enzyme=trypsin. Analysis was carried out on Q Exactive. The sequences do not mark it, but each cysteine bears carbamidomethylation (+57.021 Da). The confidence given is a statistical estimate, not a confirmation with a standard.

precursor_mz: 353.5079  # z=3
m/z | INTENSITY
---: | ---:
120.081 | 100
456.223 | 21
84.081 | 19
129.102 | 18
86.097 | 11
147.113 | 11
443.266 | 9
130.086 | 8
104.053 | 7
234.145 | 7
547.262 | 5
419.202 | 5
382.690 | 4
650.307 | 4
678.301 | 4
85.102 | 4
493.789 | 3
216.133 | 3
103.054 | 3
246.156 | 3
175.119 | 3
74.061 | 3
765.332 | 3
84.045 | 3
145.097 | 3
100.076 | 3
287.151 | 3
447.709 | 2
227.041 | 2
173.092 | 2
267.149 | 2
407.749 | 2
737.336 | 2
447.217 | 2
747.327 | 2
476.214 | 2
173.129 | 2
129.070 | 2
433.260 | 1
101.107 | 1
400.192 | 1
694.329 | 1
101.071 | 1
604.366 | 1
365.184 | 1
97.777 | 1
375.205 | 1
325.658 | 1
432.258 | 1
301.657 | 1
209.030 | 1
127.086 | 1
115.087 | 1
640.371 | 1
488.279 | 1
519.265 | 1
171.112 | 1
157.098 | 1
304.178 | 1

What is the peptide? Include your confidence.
{"FFRDQMSK": "fairly high, 95%"}

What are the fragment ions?
120.081 -> imm(F), 456.223 -> y(7)^2+, 84.081 -> imm(K-NH3), 129.102 -> y(1)-H2O, 147.113 -> y(1), 130.086 -> y(1)-NH3, 104.053 -> imm(M), 234.145 -> y(2), 547.262 -> int FRDQ, 419.202 -> int FRD, 382.690 -> y(6)^2+, 216.133 -> y(2)-H2O, 74.061 -> y(1)^2+, 84.045 -> imm(Q-NH3), 267.149 -> a(2), 447.217 -> y(7)-H2O^2+, 476.214 -> y(4)-NH3, 101.107 -> imm(K), 400.192 -> int RDQ, 694.329 -> b(5), 101.071 -> imm(Q), 365.184 -> y(3), 304.178 -> int FR

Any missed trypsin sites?
Missed cleavage count: 1; located after R3.

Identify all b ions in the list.
b5.